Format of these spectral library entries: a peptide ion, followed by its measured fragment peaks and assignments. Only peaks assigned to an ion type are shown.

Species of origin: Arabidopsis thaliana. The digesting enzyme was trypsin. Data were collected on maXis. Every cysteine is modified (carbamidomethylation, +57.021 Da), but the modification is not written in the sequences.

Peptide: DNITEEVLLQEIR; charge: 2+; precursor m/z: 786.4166
```
[230.0760]=877 (b2)
[427.1817]=320 (b4-NH3)
[444.2108]=295 (b4)
[545.3004]=999 (y4)
[555.2382]=496 (b5-H2O)
[658.3815]=696 (y5)
[684.2947]=329 (b6-H2O)
[685.2701]=290 (b6-NH3)
[771.4716]=575 (y6)
[801.3624]=693 (b7)
[914.4344]=252 (b8)
[999.5815]=486 (y8)
[1128.6200]=231 (y9)
[1229.6907]=380 (y10)
```
Probability: 0.99

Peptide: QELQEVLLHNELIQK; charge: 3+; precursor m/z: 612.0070
```
[275.1717]=471 (y2)
[354.1651]=640 (b3-NH3)
[371.1933]=534 (b3)
[388.2576]=449 (y3)
[441.2460]=463 (y7^2)
[603.8584]=665 (y10^2)
[606.3369]=774 (p-NH3^3)
[659.3818]=443 (y11-H2O^2)
[668.3843]=888 (y11^2)
[744.4235]=945 (y6)
[881.4848]=781 (y7)
[994.5585]=999 (y8)
[1107.6533]=416 (y9)
```
Probability: 0.99